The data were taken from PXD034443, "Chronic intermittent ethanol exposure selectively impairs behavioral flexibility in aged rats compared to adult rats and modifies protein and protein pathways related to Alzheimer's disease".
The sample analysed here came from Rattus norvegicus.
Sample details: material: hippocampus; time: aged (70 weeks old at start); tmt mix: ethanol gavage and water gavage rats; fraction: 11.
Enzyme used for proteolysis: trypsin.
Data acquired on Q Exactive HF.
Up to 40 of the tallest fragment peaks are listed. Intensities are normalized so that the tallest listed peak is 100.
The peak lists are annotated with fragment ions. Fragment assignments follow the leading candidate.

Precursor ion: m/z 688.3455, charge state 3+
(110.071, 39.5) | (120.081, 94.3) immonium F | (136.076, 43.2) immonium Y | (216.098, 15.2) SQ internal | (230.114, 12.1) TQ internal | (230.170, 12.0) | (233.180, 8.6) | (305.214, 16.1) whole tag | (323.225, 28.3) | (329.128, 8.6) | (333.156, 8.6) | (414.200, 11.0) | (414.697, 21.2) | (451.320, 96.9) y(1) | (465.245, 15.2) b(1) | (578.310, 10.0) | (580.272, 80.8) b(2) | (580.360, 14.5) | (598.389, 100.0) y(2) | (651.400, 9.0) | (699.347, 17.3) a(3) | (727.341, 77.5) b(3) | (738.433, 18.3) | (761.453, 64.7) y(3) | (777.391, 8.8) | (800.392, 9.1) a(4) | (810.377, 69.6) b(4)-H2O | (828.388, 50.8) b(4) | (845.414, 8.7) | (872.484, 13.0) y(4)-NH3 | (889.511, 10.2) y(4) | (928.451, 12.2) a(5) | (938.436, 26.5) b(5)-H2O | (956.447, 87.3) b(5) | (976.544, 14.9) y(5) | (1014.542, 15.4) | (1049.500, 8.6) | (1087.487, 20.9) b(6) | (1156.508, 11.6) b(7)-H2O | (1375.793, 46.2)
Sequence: [+304.2071]-C[+57.0215]DFTQMSQYFK[+304.2071]
Estimated probability: 99%
Also possible: none
Modified residues: a TMTpro tag on the N-terminus, carbamidomethylation on C1 and a TMTpro tag on K11; Chemical formula: C80[13C]14H141N17[15N]4O26S2; Theoretical neutral mass: 2062.0149 Da; Bonds covered: 10 of 10; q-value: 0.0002; Neutral mass: 2062.015 Da; Residues the ladder does not order: none